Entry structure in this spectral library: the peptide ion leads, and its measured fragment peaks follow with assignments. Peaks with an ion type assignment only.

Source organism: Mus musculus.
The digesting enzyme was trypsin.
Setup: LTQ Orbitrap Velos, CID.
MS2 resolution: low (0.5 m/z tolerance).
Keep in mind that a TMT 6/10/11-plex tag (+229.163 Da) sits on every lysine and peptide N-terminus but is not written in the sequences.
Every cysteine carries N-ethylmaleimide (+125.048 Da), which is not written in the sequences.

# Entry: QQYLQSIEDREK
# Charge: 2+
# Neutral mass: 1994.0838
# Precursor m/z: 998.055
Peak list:
358.30, 11 [b1 or y1-H2O]
376.30, 13 [y1]
486.28, 16 [b2]
487.41, 7 [b2 M+1]
621.39, 12 [a3]
649.39, 14 [b3]
661.38, 87 [y3]
662.29, 13 [y3 M+1]
762.37, 19 [b4]
776.41, 27 [y4]
810.51, 10 [b11 2+ or y11-H2O 2+]
819.36, 18 [y11 2+]
890.46, 28 [b5]
905.48, 18 [y5]
959.54, 13 [b6-H2O]
989.03, 28 [parent-H2O 2+]
1072.54, 8 [b7-H2O]
1105.55, 19 [y7]
1215.60, 7 [y8-H2O]
1216.56, 17 [y8-NH3]
1219.59, 29 [b8]
1233.66, 14 [y8]
1317.61, 6 [b9-NH3]
1334.55, 100 [b9]
1335.68, 23 [b9 M+1]
1346.63, 30 [y9]
1509.70, 26 [y10]
1619.70, 17 [b11]
1637.72, 22 [y11]
END
Conf.: 99%

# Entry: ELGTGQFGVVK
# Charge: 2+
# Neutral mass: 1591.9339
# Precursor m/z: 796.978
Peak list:
359.31, 33 [b1 or y1-NH3]
376.28, 43 [y1]
472.33, 23 [b2]
475.25, 36 [y2]
630.37, 23 [b4]
631.34, 46 [y4]
632.42, 24 [y4 M+1]
787.96, 100 [parent-H2O 2+]
815.46, 37 [b6]
962.44, 28 [b7]
963.44, 40 [y7]
1118.63, 71 [b9]
1119.65, 17 [b9 M+1]
1121.62, 62 [y9]
1122.49, 17 [y9 M+1]
1217.57, 47 [b10]
1234.61, 35 [y10]
END
Conf.: 99%

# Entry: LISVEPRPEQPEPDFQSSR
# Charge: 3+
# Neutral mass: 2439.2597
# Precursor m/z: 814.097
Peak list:
343.21, 3 [b1]
456.35, 4 [b2]
543.45, 4 [b3]
624.27, 28 [y5]
690.26, 11 [b10 2+]
771.46, 53 [b5]
772.43, 10 [b5 M+1]
802.91, 11 [b12 2+]
835.50, 100 [y14 2+]
909.09, 36 [b14 2+]
982.44, 3 [b15 2+]
1046.43, 8 [b16 2+]
1049.59, 11 [y18 2+]
1062.33, 5 [y9]
1063.31, 4 [y9 M+1]
1190.55, 3 [y10]
END
Conf.: 99%

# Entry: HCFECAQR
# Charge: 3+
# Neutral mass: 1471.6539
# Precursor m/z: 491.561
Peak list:
175.13, 8 [y1]
298.11, 20 [b2 2+]
301.64, 10 [y4 2+]
303.29, 8 [y2]
367.22, 50 [b1]
371.67, 36 [b3 2+]
374.14, 27 [y3]
436.29, 100 [b4 2+]
485.67, 69 [parent-H2O 3+]
550.16, 30 [b5 2+]
553.81, 44 [y7 2+]
585.75, 7 [b6 2+]
595.31, 38 [b2]
596.21, 11 [b2 M+1]
602.27, 86 [y4]
603.30, 19 [y4 M+1]
649.98, 6 [b7 2+]
713.31, 7 [y5-H2O]
731.32, 79 [y5]
732.31, 12 [y5 M+1]
742.33, 13 [b3]
871.38, 11 [b4]
878.32, 10 [y6]
END
Conf.: 99%

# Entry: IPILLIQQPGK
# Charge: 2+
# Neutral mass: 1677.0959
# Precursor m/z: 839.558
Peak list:
315.27, 9 [a1]
343.20, 28 [b1]
376.33, 11 [y1]
530.34, 51 [y3]
641.41, 7 [y4-NH3]
658.49, 9 [y4]
666.39, 11 [b4]
668.35, 20 [y10 2+]
768.51, 7 [y5-H2O]
779.52, 22 [b5]
786.55, 21 [y5]
787.56, 7 [y5 M+1]
892.71, 19 [b6]
899.61, 16 [y6]
1012.62, 15 [y7]
1020.64, 13 [b7]
1125.65, 9 [y8]
1148.64, 23 [b8]
1335.75, 100 [y10]
1336.76, 19 [y10 M+1]
END
Conf.: 99%